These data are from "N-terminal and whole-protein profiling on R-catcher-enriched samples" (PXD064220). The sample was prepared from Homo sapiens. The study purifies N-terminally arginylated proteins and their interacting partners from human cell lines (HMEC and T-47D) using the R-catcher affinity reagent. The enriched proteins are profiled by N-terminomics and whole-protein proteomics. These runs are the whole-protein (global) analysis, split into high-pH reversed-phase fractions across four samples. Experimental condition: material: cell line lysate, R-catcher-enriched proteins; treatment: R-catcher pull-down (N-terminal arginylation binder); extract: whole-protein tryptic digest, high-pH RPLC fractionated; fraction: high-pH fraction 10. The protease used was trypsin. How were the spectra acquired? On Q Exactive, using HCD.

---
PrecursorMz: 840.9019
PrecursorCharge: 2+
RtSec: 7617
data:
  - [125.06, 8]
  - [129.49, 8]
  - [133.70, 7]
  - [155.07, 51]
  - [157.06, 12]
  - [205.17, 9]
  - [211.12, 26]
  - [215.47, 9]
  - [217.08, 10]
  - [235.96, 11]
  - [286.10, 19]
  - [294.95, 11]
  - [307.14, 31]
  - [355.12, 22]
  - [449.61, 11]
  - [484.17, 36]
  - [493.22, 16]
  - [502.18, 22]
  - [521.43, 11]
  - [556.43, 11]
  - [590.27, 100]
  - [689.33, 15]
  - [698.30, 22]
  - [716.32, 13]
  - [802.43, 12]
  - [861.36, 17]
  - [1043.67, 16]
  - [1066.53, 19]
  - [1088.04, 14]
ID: (fo)-QESEITYLVPWC(cam)K [0.90]
Modified residues: formylation on the N-terminus and carbamidomethylation on C12 | Molecular formula: C76H113N17O24S | Precursor error: +1.6 ppm | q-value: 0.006
Peaks accounted for: 157.06 is b1; 217.08 is int(ES); 286.10 is b2; 307.14 is y2; 355.12 is b3-H2O; 484.17 is b4-H2O; 493.22 is y3; 502.18 is b4; 590.27 is y4; 698.30 is b6-H2O; 716.32 is b6; 802.43 is y6; 861.36 is b7-H2O; 1066.53 is y8